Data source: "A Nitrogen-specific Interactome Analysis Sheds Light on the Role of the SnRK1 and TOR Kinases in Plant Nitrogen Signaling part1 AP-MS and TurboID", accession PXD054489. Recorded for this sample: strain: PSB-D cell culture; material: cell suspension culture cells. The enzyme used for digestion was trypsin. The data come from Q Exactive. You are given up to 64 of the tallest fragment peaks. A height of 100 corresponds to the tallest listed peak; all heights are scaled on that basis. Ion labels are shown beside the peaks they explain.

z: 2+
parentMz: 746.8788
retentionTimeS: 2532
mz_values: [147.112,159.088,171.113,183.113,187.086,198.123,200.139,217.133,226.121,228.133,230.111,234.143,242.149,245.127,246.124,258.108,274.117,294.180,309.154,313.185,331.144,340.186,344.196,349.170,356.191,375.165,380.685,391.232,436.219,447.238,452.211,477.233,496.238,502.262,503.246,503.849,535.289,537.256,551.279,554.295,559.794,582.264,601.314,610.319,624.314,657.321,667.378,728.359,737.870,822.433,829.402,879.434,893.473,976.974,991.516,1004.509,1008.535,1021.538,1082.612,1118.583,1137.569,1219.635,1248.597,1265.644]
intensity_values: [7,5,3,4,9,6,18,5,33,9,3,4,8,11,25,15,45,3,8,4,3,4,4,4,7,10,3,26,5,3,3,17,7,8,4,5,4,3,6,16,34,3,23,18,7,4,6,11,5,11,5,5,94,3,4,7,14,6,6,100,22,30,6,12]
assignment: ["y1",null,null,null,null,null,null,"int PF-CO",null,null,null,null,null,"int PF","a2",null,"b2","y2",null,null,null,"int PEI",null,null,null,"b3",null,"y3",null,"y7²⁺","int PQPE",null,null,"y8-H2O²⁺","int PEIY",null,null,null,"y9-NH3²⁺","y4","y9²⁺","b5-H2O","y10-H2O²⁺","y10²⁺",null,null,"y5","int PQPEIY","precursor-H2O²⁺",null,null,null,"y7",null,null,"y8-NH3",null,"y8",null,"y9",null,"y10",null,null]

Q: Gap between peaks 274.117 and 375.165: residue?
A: Here the gap is 101.048, a match for threonine (T) with its residue mass of 101.048.

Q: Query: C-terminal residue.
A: Lysine [K].

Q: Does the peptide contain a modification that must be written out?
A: None.

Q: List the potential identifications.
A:
- SWTPQPEIYPFK (prob. 0.99)

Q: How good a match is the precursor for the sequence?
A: Calc. m/z 746.8772, error +2.2 ppm.

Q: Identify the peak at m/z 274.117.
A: What appears at m/z 274.117 is b2, namely the first 2 residues (SW), charge 1+.

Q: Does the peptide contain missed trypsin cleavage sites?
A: There are none.